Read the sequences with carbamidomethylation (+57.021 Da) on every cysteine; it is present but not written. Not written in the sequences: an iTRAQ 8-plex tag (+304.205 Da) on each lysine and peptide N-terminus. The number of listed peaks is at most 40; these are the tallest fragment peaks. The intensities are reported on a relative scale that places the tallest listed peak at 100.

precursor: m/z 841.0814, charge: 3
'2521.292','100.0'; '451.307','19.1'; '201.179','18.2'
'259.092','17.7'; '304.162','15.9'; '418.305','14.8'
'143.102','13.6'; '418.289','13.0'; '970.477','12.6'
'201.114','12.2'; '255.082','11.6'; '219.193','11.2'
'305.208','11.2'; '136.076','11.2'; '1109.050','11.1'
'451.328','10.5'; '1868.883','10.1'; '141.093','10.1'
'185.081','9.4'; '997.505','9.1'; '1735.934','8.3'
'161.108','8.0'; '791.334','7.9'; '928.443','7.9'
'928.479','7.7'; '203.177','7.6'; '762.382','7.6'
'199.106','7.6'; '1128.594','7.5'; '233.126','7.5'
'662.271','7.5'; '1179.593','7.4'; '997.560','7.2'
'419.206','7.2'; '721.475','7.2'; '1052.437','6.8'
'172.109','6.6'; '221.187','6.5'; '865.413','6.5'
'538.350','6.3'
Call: LAEQAERYEEMVDAMK (confidence 90%)
Mods: only the fixed ones
Calculated mass: 2520.2814 Da
Precursor error: -23.4 ppm
Matched intensity: 32%
Cleavages seen: 4 of 15
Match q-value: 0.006
Neutral mass: 2520.222 Da
Residues the ladder does not order: A2-E10, M11-D13, M15-K16
Fragment matches:
136.076: imm Y
418.289: b1
762.382: b10^2
970.477: b14^2
1868.883: b13
2521.292: precursor

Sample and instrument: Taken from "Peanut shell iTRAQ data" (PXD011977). The material is from Arachis hypogaea. Sample conditions: run type: fraction series; material: shell; extract: high-pH reversed-phase peptide fraction; itraq channels: mixed treatment conditions. The peptides come from proteins digested with trypsin. Mass spectrometer used: TripleTOF 5600.